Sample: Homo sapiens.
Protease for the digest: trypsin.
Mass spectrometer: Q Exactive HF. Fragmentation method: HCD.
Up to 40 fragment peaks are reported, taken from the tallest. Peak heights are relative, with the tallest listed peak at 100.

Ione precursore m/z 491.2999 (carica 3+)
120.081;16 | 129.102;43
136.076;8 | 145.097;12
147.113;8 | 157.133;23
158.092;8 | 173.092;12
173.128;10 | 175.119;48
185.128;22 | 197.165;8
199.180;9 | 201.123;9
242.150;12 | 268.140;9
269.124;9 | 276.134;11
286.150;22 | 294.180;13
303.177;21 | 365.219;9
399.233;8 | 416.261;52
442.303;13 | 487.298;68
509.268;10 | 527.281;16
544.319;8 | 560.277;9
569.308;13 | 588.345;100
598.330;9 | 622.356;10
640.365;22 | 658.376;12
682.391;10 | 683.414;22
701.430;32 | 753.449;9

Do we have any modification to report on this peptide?
No modification to report.

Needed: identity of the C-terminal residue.
Arginine (R).

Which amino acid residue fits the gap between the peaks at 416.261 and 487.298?
The two peaks differ by 71.037; this matches alanine (A), residue mass 71.037.

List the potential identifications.
ESLKSLILTALQR
Reliability: 99%

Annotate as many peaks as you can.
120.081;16 ? | 129.102;43 ?
136.076;8 ? | 145.097;12 int. TA-CO
147.113;8 ? | 157.133;23 int. AL-CO
158.092;8 y1-NH3 | 173.092;12 int. TA
173.128;10 int. SL-CO | 175.119;48 y1
185.128;22 int. AL | 197.165;8 ?
199.180;9 ? | 201.123;9 int. SL
242.150;12 int. LQ | 268.140;9 ?
269.124;9 ? | 276.134;11 ?
286.150;22 y2-NH3 | 294.180;13 ?
303.177;21 y2 | 365.219;9 ?
399.233;8 y3-NH3 | 416.261;52 y3
442.303;13 int. LKSL | 487.298;68 y4
509.268;10 ? | 527.281;16 b5-H2O
544.319;8 ? | 560.277;9 ?
569.308;13 ? | 588.345;100 y5
598.330;9 ? | 622.356;10 ?
640.365;22 b6-H2O | 658.376;12 b6
682.391;10 ? | 683.414;22 y6-H2O
701.430;32 y6 | 753.449;9 b7-H2O